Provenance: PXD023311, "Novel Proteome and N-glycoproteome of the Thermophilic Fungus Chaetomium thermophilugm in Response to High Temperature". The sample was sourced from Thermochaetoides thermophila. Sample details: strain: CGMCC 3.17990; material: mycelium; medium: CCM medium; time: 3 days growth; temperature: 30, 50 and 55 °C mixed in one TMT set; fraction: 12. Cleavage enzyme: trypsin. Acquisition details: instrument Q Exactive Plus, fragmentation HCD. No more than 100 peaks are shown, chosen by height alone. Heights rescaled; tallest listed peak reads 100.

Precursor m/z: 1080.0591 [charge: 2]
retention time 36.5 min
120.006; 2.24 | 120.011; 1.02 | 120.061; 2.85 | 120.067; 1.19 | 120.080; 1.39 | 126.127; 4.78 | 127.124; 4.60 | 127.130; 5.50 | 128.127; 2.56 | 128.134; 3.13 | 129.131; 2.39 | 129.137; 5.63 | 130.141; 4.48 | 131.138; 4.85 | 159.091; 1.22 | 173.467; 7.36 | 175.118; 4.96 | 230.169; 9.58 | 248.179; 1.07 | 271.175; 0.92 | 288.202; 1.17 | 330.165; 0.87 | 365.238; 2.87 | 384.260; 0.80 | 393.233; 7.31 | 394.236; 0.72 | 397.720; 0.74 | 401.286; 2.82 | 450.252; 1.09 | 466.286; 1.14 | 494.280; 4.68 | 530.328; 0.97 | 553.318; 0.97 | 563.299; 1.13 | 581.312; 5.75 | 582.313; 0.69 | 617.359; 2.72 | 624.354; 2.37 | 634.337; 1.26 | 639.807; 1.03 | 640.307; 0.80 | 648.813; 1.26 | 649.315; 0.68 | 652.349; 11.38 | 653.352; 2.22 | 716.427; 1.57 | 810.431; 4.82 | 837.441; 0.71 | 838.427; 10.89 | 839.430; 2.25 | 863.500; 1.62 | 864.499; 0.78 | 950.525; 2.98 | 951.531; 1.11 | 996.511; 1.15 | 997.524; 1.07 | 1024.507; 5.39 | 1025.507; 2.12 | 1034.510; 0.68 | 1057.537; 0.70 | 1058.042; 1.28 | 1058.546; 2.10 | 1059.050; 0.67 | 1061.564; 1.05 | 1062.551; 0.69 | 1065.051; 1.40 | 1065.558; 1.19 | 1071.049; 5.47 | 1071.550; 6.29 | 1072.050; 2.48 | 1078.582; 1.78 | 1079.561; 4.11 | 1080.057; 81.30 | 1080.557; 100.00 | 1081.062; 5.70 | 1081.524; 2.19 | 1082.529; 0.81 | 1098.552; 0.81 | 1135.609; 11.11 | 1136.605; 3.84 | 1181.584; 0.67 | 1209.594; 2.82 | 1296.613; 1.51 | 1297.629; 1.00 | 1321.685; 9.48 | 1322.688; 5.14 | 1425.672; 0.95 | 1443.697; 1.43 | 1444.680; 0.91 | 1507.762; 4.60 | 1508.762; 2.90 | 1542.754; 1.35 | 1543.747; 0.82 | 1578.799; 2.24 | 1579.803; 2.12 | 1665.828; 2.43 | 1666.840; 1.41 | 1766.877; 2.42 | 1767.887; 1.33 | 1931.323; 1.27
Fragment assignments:
- 175.118: y1
- 288.202: y2
- 401.286: y3
- 530.328: y4
- 617.359: y5
- 716.427: y6
- 863.500: y7
- 950.525: y8
- 1135.609: y10
- 1321.685: y11
- 1507.762: y12
- 1578.799: y13
- 1665.828: y14
- 1766.877: y15
- 393.233: b1
- 494.280: b2
- 581.312: b3
- 652.349: b4
- 838.427: b5
- 1024.507: b6
- 1209.594: b8
- 1296.613: b9
- 1443.697: b10
- 1542.754: b11
- 271.175: y2-17
- 384.260: y3-17
- 1061.564: y9-17
- 563.299: b3-18
- 634.337: b4-18
- 1425.672: b10-18
- 365.238: a1
- 466.286: a2
- 553.318: a3
- 624.354: a4
- 810.431: a5
- 996.511: a6
- 1181.584: a8
- 1071.049: prec-18^2
- 1080.057: prec^2
- 330.165: internal SEL
- 120.080: imm. F
- 159.091: imm. W
- 230.169: tag ion
- 126.127: tag reporter
- 127.124: tag reporter
- 127.130: tag reporter
- 128.127: tag reporter
- 128.134: tag reporter
- 129.131: tag reporter
- 129.137: tag reporter
- 130.141: tag reporter
- 131.138: tag reporter
- 394.236: b1 isotope
- 582.313: b3 isotope
- 653.352: b4 isotope
- 839.430: b5 isotope
- 864.499: y7 isotope
- 951.531: y8 isotope
- 1025.507: b6 isotope
- 1071.550: prec-18^2 isotope
- 1072.050: prec-18^2 2nd isotope
- 1080.557: prec^2 isotope
- 1081.062: prec^2 2nd isotope
- 1136.605: y10 isotope
- 1322.688: y11 isotope
- 1508.762: y12 isotope
- 1543.747: b11 isotope
- 1579.803: y13 isotope
- 1666.840: y14 isotope
- 1767.887: y15 isotope
Peptide: [TMT6plex]-YTSAWWGQSFVSELLR, probability 99%
PTMs: a TMT 6/10/11-plex tag on the N-terminus | Precursor error: -0.6 ppm | Matched intensity: 90% | Backbone bonds with an ion: 14 of 15 | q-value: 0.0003 | Protein match: Trehalose-6-phosphate synthase (CTHT_0019220, G0S308) | Species: Chaetomium thermophilum | Observed mass: 2158.104 Da | Order taken from the database: G7-Q8